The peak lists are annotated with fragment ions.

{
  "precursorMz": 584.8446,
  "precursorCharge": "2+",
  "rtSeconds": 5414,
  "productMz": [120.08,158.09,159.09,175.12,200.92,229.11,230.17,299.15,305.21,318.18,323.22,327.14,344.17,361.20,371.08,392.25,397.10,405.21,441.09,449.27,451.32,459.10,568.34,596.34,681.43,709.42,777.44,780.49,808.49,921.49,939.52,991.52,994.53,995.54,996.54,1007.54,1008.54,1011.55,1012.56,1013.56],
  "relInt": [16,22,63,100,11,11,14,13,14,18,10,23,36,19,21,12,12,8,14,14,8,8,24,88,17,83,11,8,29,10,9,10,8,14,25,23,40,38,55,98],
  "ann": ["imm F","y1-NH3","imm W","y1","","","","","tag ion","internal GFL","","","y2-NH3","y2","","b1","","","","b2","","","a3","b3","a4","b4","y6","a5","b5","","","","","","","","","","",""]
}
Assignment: (tmtpro)-SGFLVWR - 99%
PTMs: a TMTpro tag on the N-terminus
Chemical formula: C50[13C]7H86N12[15N]2O12
Monoisotopic mass: 1167.6725 Da
Bond coverage: 6 of 6
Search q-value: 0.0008
Protein match: E3 ubiquitin-protein ligase UHRF1 (Uhrf1, Q8VDF2)
Position in protein: 575-581
Species: Mus musculus
Residues the ladder does not order: none

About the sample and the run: The origin of the sample is Mus musculus. Experimental condition: run type: fraction series; material: leukemia cells from xenograft; health: CRLF2-rearranged Ph-like B-cell acute lymphoblastic leukemia; treatment: ruxolitinib in vivo; extract: TiO2 phosphopeptide enrichment; mixed channels: ruxolitinib 0, 3, 7, 28, 56 days in two xenograft models; fraction: 15. Peptides were generated by digestion with trypsin. How were the spectra acquired? On Q Exactive HF, using HCD.